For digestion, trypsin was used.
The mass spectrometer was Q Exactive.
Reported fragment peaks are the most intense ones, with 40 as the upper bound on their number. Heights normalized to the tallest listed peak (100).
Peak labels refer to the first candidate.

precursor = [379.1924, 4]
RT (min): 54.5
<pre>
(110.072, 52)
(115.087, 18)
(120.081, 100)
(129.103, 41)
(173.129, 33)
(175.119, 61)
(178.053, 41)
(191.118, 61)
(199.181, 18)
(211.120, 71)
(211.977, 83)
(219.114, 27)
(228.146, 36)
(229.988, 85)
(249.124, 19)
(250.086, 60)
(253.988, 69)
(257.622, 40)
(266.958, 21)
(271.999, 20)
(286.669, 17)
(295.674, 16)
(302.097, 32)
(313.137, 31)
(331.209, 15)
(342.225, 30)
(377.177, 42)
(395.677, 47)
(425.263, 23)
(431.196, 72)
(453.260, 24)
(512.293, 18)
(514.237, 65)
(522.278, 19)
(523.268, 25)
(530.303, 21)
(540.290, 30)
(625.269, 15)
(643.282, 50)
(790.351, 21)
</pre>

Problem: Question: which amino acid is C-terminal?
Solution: R, arginine.

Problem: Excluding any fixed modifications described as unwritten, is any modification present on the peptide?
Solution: No, there is none to report.

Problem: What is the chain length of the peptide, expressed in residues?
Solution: 13 amino acid residues.

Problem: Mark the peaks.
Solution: 110.072 immonium H; 120.081 immonium F; 175.119 y1; 191.118 AF-CO internal; 211.120 b2-NH3; 219.114 AF internal; 228.146 b2; 257.622 y4(2+); 313.137 y5-H2O(2+); 377.177 y3; 395.677 y6(2+); 425.263 a4; 431.196 y7(2+); 453.260 b4; 512.293 a5; 514.237 y4; 522.278 b5-H2O; 523.268 b5-NH3; 540.290 b5; 625.269 y5-H2O; 643.282 y5; 790.351 y6

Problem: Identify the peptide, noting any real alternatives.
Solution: ARPQSLAFEHSDR [firm]

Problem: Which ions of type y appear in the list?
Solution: y1, y3, y4, y5, y6 and y7.